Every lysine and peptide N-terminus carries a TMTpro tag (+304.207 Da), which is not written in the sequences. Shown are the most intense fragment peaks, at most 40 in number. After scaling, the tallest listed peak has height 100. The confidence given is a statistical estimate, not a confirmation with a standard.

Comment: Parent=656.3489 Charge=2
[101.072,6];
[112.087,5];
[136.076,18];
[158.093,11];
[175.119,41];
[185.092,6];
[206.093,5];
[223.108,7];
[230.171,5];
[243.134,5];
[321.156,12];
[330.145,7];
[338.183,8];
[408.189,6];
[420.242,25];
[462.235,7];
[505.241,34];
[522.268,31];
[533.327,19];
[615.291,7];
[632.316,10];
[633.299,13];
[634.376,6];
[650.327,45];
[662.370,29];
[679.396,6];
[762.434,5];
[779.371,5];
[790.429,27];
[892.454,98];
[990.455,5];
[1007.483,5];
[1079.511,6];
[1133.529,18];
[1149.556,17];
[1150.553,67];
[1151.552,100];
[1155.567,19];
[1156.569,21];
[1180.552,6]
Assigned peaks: 175.119 -> y1; 338.183 -> y2; 522.268 -> y4; 650.327 -> y5; 779.371 -> y6; 892.454 -> y7; 420.242 -> b1; 533.327 -> b2; 662.370 -> b3; 790.429 -> b4; 158.093 -> y1-NH3; 321.156 -> y2-NH3; 408.189 -> y3-NH3; 505.241 -> y4-NH3; 632.316 -> y5-H2O; 633.299 -> y5-NH3; 634.376 -> a3; 762.434 -> a4; 185.092 -> PS internal; 243.134 -> LE internal; 101.072 -> imm. Q; 112.087 -> imm. R-NH3; 136.076 -> imm. Y
Ranked matches:
1) DLEQPSYR - 99%
Monoisotopic mass: 1310.6791 Da
Precursor error: +3.1 ppm
Protein match: Tight junction protein 1 (Tjp1, P39447)
Taxon: Mus musculus
Order not shown by the fragments: P5-S6

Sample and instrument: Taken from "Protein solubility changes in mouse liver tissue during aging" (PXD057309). The sample analysed here came from Mus musculus. The study examines how protein solubility changes in mouse liver with age, profiling soluble and insoluble (insolubilome) protein fractions. Liver tissue fractions from mice of different ages were TMT 18-plex labelled, pooled and fractionated, so each run holds all conditions. Experimental condition: run type: fraction series; material: liver; fraction: 15. The enzyme used for digestion was trypsin. Data were collected with HCD fragmentation on Orbitrap Exploris 480.